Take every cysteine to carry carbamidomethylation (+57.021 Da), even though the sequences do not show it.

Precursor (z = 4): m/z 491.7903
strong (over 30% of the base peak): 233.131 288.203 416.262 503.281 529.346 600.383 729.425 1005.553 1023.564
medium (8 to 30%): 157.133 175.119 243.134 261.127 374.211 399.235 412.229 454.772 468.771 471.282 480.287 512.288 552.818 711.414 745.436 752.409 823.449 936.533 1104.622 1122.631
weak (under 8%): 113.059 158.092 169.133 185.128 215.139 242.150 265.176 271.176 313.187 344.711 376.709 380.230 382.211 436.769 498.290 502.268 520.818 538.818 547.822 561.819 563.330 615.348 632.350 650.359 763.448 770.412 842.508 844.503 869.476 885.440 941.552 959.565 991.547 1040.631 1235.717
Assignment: M[Oxidation]LIQLHALSVLEALQLR, probability 99%
Molecular formula: C88H154N24O24S
Mass error: +1.6 ppm
Backbone bonds with an ion: 15 of 16
Protein: Myosin-A (O00934)
Protein positions: 685-701
Taxon: Toxoplasma gondii
Precursor neutral mass: 1963.132 Da
Labelled peaks: y(5)+ 600.38 | y(3)+ 416.26 | b(9)-H2O++ 503.28 | y(4)+ 529.35 | y(6)+ 729.43 | b(9)-H2O+ 1005.55 | b(9)+ 1023.56 | a(2)+ 233.13 | y(2)+ 288.20 | b(10)-H2O+ 1104.62 | b(9)++ 512.29 | y(6)-H2O+ 711.41 | y(1)+ 175.12 | b(7)++ 412.23 | b(8)+ 936.53 | y(3)-NH3+ 399.24 | b(10)+ 1122.63 | b(7)+ 823.45 | b(3)+ 374.21 | b(2)+ 261.13 | b(10)-H2O++ 552.82 | int LE 243.13 | b(8)++ 468.77 | int AL-CO 157.13 | b(6)+ 752.41 | b(6)++ 376.71 | int IQ 242.15 | y(4)++ 265.18 | y(7)+ 842.51 | y(2)-NH3+ 271.18 | b(10)++ 561.82 | int ALQ 313.19 | b(11)+ 1235.72 | y(1)-NH3+ 158.09 | b(5)+ 615.35 | b(9)-CH4SO+ 959.57 | b(4)+ 502.27 | int LE-CO 215.14 | int AL 185.13

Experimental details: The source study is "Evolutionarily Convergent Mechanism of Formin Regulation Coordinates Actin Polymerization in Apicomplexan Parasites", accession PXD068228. Source species: Toxoplasma gondii ME49. The sample: strain: ME49; extract: in-gel tryptic digest. Protease: trypsin. Spectra from Orbitrap Eclipse.